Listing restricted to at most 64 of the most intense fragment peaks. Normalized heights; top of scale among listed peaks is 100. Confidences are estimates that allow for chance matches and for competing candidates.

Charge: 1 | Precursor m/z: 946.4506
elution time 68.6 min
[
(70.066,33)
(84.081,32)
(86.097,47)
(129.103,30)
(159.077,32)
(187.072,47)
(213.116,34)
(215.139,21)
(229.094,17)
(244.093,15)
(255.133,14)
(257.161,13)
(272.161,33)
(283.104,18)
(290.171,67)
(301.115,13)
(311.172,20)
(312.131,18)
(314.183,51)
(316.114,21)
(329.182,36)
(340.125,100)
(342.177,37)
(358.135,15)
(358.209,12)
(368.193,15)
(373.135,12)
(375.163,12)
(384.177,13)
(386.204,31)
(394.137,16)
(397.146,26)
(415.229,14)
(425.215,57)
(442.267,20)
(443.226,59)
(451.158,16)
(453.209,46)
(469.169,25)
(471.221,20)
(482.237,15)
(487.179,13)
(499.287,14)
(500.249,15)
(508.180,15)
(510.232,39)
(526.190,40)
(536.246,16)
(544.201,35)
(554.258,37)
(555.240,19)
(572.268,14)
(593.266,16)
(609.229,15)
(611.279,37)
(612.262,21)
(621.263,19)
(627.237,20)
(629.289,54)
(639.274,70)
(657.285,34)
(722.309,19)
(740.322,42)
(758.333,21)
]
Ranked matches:
1) GEEGGGGLTGL (99%)
Monoisotopic mass: 945.4403 Da; Precursor mass error: +3.2 ppm; Explained intensity: 39%; Cleavages seen: 7 of 10; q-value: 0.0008; Protein match: TBC1 domain family member 8B (TBC1D8B, Q0IIM8); Location: 35-45; Observed mass: 945.443 Da; Order not fixed by the main ion series: G1-E2, G10-L11
Peak identities:
m/z 290.17: y3
m/z 187.07: b2
m/z 316.11: b3
m/z 373.14: b4
m/z 487.18: b6
m/z 544.20: b7
m/z 657.29: b8
m/z 758.33: b9
m/z 272.16: y3-H2O
m/z 442.27: y5-H2O
m/z 499.29: y6-H2O
m/z 469.17: b6-H2O
m/z 526.19: b7-H2O
m/z 639.27: b8-H2O
m/z 740.32: b9-H2O
m/z 159.08: a2
m/z 629.29: a8
m/z 229.09: int(GGGG)
m/z 244.09: int(EGG)
m/z 301.12: int(EGGG)
m/z 329.18: int(GGLT)
m/z 86.10: immonium L/I

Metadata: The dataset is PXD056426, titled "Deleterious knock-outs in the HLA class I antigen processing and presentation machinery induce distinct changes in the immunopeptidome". Sample source (organism): Homo sapiens. The sample: strain: HAP1; material: cultured cells; extract: HLA class I immunopeptides (W6/32 immunoprecipitation). Protease: none. Mass spectrometer: Q Exactive HF. Fragmentation method: HCD.